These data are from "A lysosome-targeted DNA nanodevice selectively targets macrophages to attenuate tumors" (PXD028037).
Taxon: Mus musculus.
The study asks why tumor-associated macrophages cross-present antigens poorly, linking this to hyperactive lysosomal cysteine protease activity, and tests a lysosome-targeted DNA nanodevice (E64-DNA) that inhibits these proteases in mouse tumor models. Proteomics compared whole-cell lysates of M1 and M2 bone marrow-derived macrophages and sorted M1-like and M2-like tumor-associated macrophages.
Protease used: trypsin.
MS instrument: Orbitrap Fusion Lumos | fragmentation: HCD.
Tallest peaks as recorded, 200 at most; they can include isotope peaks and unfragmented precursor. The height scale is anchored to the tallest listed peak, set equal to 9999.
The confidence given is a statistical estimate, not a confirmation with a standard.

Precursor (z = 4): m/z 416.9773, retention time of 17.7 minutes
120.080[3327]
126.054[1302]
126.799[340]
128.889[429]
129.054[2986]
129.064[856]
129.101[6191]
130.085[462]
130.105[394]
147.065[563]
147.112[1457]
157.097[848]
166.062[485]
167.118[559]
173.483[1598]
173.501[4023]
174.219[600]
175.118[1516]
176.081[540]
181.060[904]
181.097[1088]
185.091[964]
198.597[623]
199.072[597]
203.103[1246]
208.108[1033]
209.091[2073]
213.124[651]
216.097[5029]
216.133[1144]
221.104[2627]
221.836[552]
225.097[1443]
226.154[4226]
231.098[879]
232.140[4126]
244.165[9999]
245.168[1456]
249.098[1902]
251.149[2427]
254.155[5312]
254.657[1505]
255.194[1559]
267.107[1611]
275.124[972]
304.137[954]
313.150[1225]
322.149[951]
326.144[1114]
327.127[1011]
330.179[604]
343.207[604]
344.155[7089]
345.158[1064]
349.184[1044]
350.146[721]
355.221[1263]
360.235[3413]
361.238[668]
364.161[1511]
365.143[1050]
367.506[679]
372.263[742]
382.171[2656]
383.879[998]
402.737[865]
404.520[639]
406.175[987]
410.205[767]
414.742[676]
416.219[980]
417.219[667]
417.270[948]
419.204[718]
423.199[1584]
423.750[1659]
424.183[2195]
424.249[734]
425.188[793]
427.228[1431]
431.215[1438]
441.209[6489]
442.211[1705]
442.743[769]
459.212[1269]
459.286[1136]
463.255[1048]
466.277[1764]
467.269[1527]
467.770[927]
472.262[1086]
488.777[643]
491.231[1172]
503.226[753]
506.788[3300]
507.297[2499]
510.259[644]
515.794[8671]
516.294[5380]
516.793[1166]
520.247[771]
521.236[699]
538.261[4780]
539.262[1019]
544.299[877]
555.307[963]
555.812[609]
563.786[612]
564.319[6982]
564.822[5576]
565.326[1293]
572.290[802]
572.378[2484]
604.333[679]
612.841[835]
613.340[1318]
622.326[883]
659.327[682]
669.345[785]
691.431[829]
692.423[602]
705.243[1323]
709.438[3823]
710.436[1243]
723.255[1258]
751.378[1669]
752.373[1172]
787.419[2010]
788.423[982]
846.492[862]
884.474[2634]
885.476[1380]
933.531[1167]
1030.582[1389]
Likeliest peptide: SQQPPPPSHHLSKPK
How sure: 99%
Alternatives: nothing close
Modifications: none; Calculated monoisotopic mass: 1663.8794 Da; Matched intensity: 58%; Cleavages seen: 13 of 14
Peak assignments: 129.101 y1-H2O | 130.085 y1-NH3 | 130.105 y1-H2O iso1 | 147.112 y1 | 157.097 int PS-CO | 185.091 int PS | 199.072 b2-NH3 | 216.097 b2 | 216.133 int SK | 225.097 int SH | 226.154 y2-H2O | 244.165 y2 | 245.168 y2 iso1 | 251.149 int HL | 275.124 int HH | 322.149 int PSH | 326.144 b3-H2O | 327.127 b3-NH3 | 344.155 b3 | 345.158 b3 iso1 | 355.221 y6++ | 372.263 y3 | 414.742 y7-H2O++ | 419.204 int PPSH | 423.199 b4-H2O | 423.750 y7++ | 424.183 b4-NH3 | 424.249 y7++ iso1 | 425.188 b4-NH3 iso1 | 441.209 b4 | 442.211 b4 iso1 | 459.212 int PSHH | 459.286 y4 | 466.277 int HLSK | 467.269 y8++ | 467.770 y8++ iso1 | 506.788 y9-H2O++ | 515.794 y9++ | 516.294 y9++ iso1 | 516.793 y9++ iso2 | 520.247 b5-H2O | 521.236 b5-NH3 | 538.261 b5 | 539.262 b5 iso1 | 555.307 y10-H2O++ | 555.812 y10-H2O++ iso1 | 564.319 y10++ | 564.822 y10++ iso1 | 565.326 y10++ iso2 | 572.290 int PSHHL | 572.378 y5 | 604.333 y11-NH3++ | 612.841 y11++ | 659.327 int PSHHLS | 669.345 int PPSHHL | 691.431 y6-H2O | 709.438 y6 | 710.436 y6 iso1 | 751.378 b14-NH3++ | 846.492 y7 | 933.531 y8 | 1030.582 y9